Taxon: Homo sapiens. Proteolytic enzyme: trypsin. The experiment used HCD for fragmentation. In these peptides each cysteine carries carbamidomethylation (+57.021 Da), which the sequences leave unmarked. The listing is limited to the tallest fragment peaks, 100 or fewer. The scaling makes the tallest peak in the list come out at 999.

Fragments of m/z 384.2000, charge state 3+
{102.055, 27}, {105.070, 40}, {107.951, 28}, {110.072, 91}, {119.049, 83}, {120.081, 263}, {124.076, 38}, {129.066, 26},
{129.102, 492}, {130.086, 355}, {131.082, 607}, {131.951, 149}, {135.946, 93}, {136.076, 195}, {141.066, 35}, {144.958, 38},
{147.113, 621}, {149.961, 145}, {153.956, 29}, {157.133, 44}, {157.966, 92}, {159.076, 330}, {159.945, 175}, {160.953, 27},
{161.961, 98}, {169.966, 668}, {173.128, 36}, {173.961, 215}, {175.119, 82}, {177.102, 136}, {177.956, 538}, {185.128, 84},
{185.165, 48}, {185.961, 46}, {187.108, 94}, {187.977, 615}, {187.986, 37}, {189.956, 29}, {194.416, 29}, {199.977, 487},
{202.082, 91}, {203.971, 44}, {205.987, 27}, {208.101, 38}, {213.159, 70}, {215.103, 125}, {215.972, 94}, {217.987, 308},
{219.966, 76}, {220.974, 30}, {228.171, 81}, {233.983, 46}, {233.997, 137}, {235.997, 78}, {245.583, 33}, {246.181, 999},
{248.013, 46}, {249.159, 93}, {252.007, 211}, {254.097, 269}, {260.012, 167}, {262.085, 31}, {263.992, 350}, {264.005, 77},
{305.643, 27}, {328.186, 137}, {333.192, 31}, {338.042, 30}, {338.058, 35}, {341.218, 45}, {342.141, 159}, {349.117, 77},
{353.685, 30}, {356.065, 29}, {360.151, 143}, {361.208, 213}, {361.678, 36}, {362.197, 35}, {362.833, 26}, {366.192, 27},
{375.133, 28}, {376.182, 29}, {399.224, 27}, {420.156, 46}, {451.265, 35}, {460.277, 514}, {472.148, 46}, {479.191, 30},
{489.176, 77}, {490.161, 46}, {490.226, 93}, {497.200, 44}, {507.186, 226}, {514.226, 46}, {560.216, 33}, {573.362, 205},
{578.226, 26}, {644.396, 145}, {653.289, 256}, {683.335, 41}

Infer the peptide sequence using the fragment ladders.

For precursor m/z 384.2000 and charge 3+: neutral mass 1149.578 Da.

The y-ion series, read from the C-terminus, with a start of 19.018 (water plus a proton):
y1 147.113: +128.095 = K
y2 246.181: +99.068 = V
y3 361.208: +115.027 = D
y4 460.277: +99.069 = V
y5 573.362: +113.085 = L/I
y6 644.396: +71.034 = A
Going from the last y ion to the whole peptide (MH+): 506.19 = residues left unassigned

b ions, from the N-terminus, starting at a proton (1.007):
b2 159.076: +158.069 = a gap that may be A + S, or G + T (this step gives no order)
b4 360.151: +201.075 = a gap that may be N + S (this step gives no order)
b5 507.186: +147.035 = M(+15.99)
b6 578.226: +71.040 = A

Reading, N- to C-terminus: [158.069][201.075]M[Oxidation]ALVDVK (unresolved stretches are given as masses). I and L are not distinguished.

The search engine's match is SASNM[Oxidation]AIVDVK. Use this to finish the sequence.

158.069: SA, 158.069 by calculation
201.075: SN, 201.075 by calculation
Peptide mass: 1149.570 Da (calculated).

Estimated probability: 90%
Assignments: y(1) 147.113; y(2) 246.181; y(3) 361.208; y(4) 460.277; y(5) 573.362; y(6) 644.396; b(2) 159.076; b(4) 360.151; b(5) 507.186; b(6) 578.226; y(1)-H2O 129.102; y(1)-NH3 130.086; y(2)-H2O 228.171; b(2)-H2O 141.066; b(4)-H2O 342.141; b(5)-H2O 489.176; b(5)-NH3 490.161; b(6)-CH4SO 514.226; b(6)-H2O 560.216; a(2) 131.082; a(5) 479.191; int(IVD) 328.186; int(SNM[Oxidation]) 349.117; int(AIVD) 399.224; int(ASNM[Oxidation]) 420.156